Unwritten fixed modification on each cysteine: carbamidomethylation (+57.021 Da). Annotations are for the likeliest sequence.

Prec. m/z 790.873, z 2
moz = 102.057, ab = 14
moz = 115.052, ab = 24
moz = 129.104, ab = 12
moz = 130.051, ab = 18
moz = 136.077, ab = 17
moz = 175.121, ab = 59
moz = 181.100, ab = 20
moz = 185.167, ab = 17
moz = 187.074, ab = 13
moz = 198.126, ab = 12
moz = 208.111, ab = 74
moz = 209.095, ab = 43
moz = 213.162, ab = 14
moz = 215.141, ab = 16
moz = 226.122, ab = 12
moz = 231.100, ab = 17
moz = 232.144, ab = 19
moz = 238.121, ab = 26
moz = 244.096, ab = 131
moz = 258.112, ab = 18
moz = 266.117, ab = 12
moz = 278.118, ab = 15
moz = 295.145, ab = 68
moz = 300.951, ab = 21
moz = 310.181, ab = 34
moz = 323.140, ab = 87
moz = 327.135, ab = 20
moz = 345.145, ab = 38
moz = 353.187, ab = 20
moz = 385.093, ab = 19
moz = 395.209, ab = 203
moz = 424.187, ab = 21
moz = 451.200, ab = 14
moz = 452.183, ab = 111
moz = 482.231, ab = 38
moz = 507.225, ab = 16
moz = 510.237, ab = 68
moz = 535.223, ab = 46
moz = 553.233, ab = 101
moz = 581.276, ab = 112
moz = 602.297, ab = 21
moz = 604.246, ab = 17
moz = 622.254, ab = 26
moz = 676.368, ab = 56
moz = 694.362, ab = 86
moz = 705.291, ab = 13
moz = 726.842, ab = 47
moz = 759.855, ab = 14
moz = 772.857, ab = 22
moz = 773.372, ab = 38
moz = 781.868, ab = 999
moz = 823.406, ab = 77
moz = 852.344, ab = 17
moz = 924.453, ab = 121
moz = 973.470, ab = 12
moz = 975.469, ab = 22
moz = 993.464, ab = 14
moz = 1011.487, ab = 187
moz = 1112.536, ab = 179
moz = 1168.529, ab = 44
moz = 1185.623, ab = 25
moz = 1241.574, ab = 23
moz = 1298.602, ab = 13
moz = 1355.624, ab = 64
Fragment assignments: y1 at 175.121, y3 at 395.209, y4 at 510.237, y5 at 581.276, y6 at 694.362, y7 at 823.406, y8 at 924.453, y9 at 1011.487, y10 at 1112.536, y11 at 1241.574, y12 at 1298.602, y13 at 1355.624, y14++ at 726.842, b2 at 226.122, b2-H2O at 208.111, b2-NH3 at 209.095, b3-NH3 at 266.117, b4-NH3 at 323.140, b5-H2O at 451.200, b5-NH3 at 452.183, b6-NH3 at 553.233, b12-H2O at 1168.529, a2 at 198.126, precursor-H2O++ at 781.868, int(GG) at 115.052, int(GE) at 187.074, int(ET) at 231.100, int(GGE) at 244.096, int(GGET) at 345.145, imm. E at 102.057, imm. Y at 136.077
Peptide: QPGGETSTELADGYR - 0.99
PTMs: none
Molecular formula: C65H101N19O27
Theoretical neutral mass: 1579.7114 Da
Share of listed intensity explained: 79%
Bond coverage: 13 of 14
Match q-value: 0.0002
Organism: Carnobacterium maltaromaticum
Measured neutral mass: 1579.731 Da

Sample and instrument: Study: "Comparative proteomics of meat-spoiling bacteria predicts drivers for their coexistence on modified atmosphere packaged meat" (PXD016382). Sample conditions: material: bacterial cells; medium: meat simulation medium; time: exponential growth phase. Enzymatic digestion was performed using trypsin. The measurements used Q Exactive HF-X as the mass spectrometer and HCD for fragmentation.